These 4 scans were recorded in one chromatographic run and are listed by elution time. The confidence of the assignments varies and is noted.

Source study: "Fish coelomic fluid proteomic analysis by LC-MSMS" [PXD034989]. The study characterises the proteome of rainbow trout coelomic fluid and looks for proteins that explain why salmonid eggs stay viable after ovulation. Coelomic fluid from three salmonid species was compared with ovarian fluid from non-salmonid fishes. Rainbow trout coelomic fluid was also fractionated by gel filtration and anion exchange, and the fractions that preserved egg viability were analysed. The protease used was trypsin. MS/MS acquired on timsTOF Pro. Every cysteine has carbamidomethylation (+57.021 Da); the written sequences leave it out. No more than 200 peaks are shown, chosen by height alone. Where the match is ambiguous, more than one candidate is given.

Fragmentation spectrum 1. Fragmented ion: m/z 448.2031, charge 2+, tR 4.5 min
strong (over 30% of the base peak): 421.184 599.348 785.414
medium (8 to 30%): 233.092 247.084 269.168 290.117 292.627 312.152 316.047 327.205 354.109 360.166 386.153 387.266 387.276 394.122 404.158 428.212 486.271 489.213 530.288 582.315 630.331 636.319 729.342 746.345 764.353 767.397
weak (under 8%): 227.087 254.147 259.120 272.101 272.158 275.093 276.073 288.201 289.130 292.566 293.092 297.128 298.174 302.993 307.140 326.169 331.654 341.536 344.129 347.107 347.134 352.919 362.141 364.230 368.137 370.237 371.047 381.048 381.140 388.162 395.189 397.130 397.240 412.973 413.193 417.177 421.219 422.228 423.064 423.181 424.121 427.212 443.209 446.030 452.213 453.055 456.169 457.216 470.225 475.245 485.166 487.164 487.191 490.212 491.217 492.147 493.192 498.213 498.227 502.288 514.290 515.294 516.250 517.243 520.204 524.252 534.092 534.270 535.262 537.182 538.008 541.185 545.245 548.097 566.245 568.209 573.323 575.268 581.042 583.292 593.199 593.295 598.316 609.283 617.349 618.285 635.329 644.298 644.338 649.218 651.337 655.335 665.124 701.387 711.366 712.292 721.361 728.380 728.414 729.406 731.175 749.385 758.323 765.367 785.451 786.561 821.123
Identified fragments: y2 at 307.14 | y3 at 421.18 | y4 at 534.27 | y5 at 635.33 | y6 at 764.35 | b3 at 362.14 | y2-H2O at 289.13 | y2-NH3 at 290.12 | y3-NH3 at 404.16 | y4-NH3 at 517.24 | y4-NH3++ at 259.12 | y5-NH3 at 618.29 | y6-H2O at 746.35 | b3-H2O at 344.13 | b4-H2O at 457.22 | a2 at 233.09
Candidates, best first:
#1 METLNCK, moderate

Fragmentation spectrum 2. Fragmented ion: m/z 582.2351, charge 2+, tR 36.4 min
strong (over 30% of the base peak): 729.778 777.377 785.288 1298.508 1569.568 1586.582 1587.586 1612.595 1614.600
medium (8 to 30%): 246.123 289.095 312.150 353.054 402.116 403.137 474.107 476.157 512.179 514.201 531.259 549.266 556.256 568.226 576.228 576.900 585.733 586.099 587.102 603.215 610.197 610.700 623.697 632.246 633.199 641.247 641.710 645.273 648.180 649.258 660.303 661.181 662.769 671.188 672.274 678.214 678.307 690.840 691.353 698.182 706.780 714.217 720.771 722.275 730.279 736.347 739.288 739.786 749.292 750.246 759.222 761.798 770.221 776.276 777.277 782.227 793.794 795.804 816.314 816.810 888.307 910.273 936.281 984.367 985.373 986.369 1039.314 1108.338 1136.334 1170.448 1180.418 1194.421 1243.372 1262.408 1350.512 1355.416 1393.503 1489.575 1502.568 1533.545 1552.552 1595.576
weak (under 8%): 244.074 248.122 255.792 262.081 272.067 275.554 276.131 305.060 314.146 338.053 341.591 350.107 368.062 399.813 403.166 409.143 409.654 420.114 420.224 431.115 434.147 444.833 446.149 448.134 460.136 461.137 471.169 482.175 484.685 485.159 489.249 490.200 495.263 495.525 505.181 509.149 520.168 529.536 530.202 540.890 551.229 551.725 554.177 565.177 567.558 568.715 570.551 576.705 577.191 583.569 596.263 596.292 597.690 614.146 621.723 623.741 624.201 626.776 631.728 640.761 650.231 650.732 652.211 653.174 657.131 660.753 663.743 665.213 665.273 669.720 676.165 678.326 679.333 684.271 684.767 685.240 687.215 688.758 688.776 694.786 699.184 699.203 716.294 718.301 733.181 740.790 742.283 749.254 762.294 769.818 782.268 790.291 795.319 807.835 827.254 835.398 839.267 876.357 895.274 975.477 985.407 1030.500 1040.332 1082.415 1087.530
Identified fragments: y4 at 420.22 | y5 at 549.27 | y6 at 678.31 | b8 at 888.31 | y5-H2O at 531.26 | y6-H2O at 660.30
Candidates, best first:
#1 (pyro)-QDQMEEGSTR, low

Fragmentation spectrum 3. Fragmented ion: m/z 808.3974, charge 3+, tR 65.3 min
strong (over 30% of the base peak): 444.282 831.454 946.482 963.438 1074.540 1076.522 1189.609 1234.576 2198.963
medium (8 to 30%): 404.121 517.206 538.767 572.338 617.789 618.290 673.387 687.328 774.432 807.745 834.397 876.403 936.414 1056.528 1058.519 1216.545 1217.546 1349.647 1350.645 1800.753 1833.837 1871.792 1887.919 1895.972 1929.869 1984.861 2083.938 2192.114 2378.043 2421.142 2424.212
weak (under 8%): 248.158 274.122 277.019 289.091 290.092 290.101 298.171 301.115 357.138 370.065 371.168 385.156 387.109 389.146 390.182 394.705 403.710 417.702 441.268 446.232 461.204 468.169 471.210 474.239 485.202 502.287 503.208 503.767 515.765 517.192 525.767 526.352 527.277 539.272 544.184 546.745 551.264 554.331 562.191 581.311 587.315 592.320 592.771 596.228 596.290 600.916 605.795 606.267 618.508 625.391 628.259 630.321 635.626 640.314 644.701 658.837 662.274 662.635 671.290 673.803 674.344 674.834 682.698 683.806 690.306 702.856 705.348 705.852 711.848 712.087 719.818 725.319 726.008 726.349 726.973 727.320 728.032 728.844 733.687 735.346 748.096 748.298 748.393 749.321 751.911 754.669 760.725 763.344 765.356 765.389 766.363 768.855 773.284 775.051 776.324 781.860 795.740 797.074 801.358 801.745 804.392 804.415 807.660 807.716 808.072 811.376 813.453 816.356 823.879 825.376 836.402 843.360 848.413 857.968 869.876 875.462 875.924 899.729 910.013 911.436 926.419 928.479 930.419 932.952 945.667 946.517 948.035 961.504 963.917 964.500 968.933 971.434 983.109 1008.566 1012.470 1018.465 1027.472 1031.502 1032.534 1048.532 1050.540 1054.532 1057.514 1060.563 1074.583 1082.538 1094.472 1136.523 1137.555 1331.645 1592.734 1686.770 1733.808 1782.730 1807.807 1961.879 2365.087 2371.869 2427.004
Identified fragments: no ion series assigned
Candidates, best first: no confident match

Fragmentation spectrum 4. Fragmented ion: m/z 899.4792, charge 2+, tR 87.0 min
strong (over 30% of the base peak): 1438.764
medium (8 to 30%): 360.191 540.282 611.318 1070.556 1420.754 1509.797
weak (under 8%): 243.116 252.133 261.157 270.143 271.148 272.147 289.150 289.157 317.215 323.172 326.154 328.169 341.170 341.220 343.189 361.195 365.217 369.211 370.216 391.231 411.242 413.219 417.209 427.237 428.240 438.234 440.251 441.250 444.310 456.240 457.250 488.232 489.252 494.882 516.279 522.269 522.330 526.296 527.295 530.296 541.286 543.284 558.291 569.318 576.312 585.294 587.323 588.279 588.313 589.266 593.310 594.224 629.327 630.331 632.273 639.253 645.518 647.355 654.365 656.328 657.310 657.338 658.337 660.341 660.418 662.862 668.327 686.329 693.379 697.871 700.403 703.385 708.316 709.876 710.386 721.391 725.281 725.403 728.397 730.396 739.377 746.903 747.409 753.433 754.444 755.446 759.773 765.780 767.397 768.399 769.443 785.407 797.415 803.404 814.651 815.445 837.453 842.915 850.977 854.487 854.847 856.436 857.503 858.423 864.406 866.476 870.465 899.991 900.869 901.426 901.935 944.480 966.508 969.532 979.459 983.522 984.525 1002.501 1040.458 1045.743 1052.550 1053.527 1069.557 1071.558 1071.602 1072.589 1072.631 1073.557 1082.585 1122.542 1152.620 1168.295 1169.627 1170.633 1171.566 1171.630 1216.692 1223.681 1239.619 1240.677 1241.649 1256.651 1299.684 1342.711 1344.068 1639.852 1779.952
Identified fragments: y5 at 457.25 | y8 at 728.40 | y12 at 1169.63 | b7 at 558.29 | b8 at 629.33 | b12 at 1070.56 | b14 at 1240.68 | y8-H2O at 710.39 | y12-NH3 at 1152.62 | y12-H2O++ at 576.31 | b7-H2O at 540.28 | b8-H2O at 611.32 | b9-NH3 at 768.40 | b10-NH3++ at 413.22 | b12-H2O at 1052.55 | b12-NH3 at 1053.53 | b16-H2O++ at 697.87 | a7 at 530.30 | b7-H2O isotope at 541.29 | b8 isotope at 630.33 | b12 isotope at 1071.56 | y12 isotope at 1170.63 | y12 2nd isotope at 1171.63
Candidates, best first:
#1 AAAASSVARGEVLGTAGPGR, low